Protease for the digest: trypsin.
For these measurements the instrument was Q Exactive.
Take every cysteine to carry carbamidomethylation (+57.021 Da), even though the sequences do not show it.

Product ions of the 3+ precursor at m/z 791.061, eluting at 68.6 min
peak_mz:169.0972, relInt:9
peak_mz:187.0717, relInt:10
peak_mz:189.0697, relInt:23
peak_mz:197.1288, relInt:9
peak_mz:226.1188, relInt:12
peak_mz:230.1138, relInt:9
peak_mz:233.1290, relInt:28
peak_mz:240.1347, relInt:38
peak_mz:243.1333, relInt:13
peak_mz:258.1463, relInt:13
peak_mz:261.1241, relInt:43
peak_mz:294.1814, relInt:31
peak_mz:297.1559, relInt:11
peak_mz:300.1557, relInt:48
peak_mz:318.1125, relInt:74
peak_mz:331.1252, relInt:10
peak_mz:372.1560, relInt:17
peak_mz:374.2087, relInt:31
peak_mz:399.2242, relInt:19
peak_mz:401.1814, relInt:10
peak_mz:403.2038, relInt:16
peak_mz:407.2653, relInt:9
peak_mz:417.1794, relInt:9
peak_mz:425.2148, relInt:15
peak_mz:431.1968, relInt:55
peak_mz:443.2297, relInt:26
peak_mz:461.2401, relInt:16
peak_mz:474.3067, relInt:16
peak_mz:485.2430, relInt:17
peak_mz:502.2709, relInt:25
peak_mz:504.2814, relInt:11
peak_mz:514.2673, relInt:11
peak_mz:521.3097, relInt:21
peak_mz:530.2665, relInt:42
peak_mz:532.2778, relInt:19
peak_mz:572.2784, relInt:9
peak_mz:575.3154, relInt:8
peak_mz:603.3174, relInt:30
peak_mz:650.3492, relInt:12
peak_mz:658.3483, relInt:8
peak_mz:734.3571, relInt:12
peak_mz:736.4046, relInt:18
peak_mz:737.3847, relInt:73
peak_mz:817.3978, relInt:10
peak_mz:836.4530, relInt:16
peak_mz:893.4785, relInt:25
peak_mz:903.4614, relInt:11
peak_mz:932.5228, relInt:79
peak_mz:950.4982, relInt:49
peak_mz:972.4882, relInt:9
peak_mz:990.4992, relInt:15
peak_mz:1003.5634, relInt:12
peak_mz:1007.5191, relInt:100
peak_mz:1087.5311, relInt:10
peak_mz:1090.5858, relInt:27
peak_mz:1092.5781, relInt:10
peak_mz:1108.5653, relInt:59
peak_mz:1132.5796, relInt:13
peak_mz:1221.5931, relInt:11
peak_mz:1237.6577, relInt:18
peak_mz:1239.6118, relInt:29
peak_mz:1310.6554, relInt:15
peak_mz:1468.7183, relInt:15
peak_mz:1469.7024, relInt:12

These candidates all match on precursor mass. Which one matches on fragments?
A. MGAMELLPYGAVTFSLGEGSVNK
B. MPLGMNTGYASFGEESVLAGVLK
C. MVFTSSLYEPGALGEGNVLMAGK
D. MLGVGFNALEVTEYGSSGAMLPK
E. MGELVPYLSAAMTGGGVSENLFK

Answer: E
How many b and y ions match? 3 for A, 0 for B, 1 for C, 2 for D and 20 for E.

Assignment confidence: 0.99
Labelled peaks:
y(2)	294.1814
y(3)	407.2653
y(4)	521.3097
y(5)	650.3492
y(6)	737.3847
y(7)	836.4530
y(8)	893.4785
y(9)	950.4982
y(10)	1007.5191
y(11)	1108.5653
y(12)	1239.6118
y(13)	1310.6554
y(15)	1468.7183
b(2)	189.0697
b(3)	318.1125
b(4)	431.1968
b(5)	530.2665
b(8)	903.4614
b(9)	990.4992
b(11)	1132.5796
y(4)-NH3	504.2814
y(12)-H2O	1221.5931
b(9)-H2O	972.4882
a(4)	403.2038
a(5)	502.2709
GE internal	187.0717
VP internal	197.1288
SAA internal	230.1138
PY-CO internal	233.1290
EL internal	243.1333
PY internal	261.1241
GEL internal	300.1557
SEN internal	331.1252
PYL internal	374.2087
GELV internal	399.2242
PYLS internal	461.2401
PYLSA internal	532.2778
PYLSAA internal	603.3174